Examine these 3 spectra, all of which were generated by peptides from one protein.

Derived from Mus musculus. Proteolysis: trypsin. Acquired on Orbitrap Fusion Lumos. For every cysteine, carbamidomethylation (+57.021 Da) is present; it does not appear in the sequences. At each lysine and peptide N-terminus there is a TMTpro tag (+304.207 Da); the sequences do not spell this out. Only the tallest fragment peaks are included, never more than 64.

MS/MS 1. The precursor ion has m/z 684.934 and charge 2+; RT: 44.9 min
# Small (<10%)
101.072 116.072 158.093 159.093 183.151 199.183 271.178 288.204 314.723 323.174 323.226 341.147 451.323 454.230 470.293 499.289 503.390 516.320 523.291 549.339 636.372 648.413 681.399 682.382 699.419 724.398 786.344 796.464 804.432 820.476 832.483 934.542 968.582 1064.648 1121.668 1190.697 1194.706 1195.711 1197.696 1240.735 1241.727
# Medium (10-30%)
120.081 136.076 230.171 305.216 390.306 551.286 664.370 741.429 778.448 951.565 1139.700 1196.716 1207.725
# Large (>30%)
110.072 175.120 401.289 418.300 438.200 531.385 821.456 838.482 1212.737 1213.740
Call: LIPPQDILR
Certainty: 99%
Other contenders: nothing close
Assignments: 101.07 = Imm-Q; 158.09 = y1-NH3; 175.12 = y1; 271.18 = y2-NH3; 288.20 = y2; 305.22 = tag ion; 323.17 = PPQ internal; 341.15 = PQD internal; 390.31 = a1; 401.29 = y3; 418.30 = b1; 438.20 = PPQD internal; 454.23 = PQDI internal; 499.29 = y4-NH3; 503.39 = a2; 516.32 = y4; 531.39 = b2; 551.29 = PPQDI internal; 664.37 = PPQDIL internal; 724.40 = y6-NH3; 741.43 = y6; 820.48 = y7-H2O; 821.46 = y7-NH3; 838.48 = y7; 934.54 = y8-NH3; 951.57 = y8; 968.58 = b6

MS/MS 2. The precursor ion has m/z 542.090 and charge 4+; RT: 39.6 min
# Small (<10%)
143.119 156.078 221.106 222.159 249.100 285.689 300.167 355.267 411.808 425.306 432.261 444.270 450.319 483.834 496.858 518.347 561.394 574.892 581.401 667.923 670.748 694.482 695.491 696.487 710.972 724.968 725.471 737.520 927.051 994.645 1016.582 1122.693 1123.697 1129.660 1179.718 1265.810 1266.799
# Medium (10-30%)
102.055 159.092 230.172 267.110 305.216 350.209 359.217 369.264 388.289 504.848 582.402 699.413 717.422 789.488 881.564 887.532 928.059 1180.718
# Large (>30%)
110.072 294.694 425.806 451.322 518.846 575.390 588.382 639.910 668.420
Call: KLWIEGIEHK
Certainty: 99%
Other contenders: nothing close
Assignments: 102.06 = Imm-E; 110.07 = Imm-H; 159.09 = Imm-W; 249.10 = EH-H2O internal; 267.11 = EH internal; 294.69 = y2 2+; 305.22 = tag ion; 350.21 = y3-H2O 2+; 359.22 = y3 2+; 369.26 = b1 2+; 425.81 = b2 2+; 444.27 = y5 2+; 451.32 = y1; 518.85 = b3 2+; 575.39 = b4 2+; 588.38 = y2; 639.91 = b5 2+; 668.42 = b6 2+; 699.41 = y3-H2O; 717.42 = y3; 724.97 = b7 2+; 725.47 = b7 2+ isotope; 737.52 = b1; 789.49 = b8 2+; 887.53 = y5; 1016.58 = y6; 1129.66 = y7

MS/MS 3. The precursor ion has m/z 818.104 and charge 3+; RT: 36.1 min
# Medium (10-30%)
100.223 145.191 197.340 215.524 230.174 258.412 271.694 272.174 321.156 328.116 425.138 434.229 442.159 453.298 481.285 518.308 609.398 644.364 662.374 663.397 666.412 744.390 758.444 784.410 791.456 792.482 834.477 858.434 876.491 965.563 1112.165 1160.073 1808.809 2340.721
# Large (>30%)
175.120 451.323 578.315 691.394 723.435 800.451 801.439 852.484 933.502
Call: SGELQGGPDDNLIEGGGTK
Certainty: 99%
Other contenders: nothing close
Assignments: 328.12 = PDD internal; 442.16 = PDDN internal; 451.32 = y1; 578.32 = b3; 609.40 = y3; 666.41 = y4; 691.39 = b4; 723.44 = y5; 801.44 = b5-H2O; 834.48 = y6-H2O; 852.48 = y6; 876.49 = b6; 933.50 = b7; 965.56 = y7

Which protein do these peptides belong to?
Exocyst complex component 4 (Exoc4, O35382).

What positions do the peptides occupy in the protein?
KLWIEGIEHK (113-122), SGELQGGPDDNLIEGGGTK (469-487), LIPPQDILR (695-703).

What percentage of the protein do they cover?
4% of the protein: 38 of 975 residues.